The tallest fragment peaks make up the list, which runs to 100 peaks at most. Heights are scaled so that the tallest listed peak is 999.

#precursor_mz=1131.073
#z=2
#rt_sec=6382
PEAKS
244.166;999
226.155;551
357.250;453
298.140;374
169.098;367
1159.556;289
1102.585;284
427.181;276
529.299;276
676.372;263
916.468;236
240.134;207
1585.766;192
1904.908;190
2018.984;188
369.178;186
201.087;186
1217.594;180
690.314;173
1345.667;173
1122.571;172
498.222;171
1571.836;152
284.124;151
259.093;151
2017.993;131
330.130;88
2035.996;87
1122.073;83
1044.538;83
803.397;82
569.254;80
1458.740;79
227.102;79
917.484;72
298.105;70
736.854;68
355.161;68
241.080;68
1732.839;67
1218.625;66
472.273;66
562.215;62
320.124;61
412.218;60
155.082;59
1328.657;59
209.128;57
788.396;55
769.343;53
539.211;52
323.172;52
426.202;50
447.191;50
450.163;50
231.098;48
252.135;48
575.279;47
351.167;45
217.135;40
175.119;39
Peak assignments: 155.082 -> PG internal; 209.128 -> b2-17; 226.155 -> b2; 244.166 -> y2; 284.124 -> PGE internal; 320.124 -> FGD internal; 357.250 -> y3; 412.218 -> b4; 472.273 -> y4; 529.299 -> y5; 562.215 -> PGEYD internal; 575.279 -> b5; 676.372 -> y6; 690.314 -> b6; 736.854 -> b13(2+); 803.397 -> b7; 916.468 -> b8; 1044.538 -> b9; 1102.585 -> y10; 1122.073 -> precursor-18(2+); 1122.571 -> precursor-17(2+); 1159.556 -> b10; 1217.594 -> y11; 1328.657 -> y12-17; 1345.667 -> y12; 1458.740 -> y13; 1571.836 -> y14; 1585.766 -> b14; 1732.839 -> b15; 1904.908 -> b17; 2017.993 -> b18; 2018.984 -> y18-17; 2035.996 -> y18
Top candidate: KPGEYDLLQDGQQIFGDLPK
P(correct): 98%
Formula: C102H157N25O33 | Calculated monoisotopic mass: 2260.1376 Da | Backbone bonds with an ion: 14 of 19 | Protein: ParB/Sulfiredoxin domain-containing protein (Pden_3840, A1B8R2) | Species: Paracoccus denitrificans

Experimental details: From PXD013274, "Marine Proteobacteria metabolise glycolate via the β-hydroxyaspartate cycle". Sample from Paracoccus denitrificans PD1222. Conditions of this sample: strain: PD1222; material: cells; time: mid-exponential phase; extract: SDS lysate, tryptic peptides (SP3). Cleavage enzyme: trypsin. Instrument of acquisition: Q Exactive.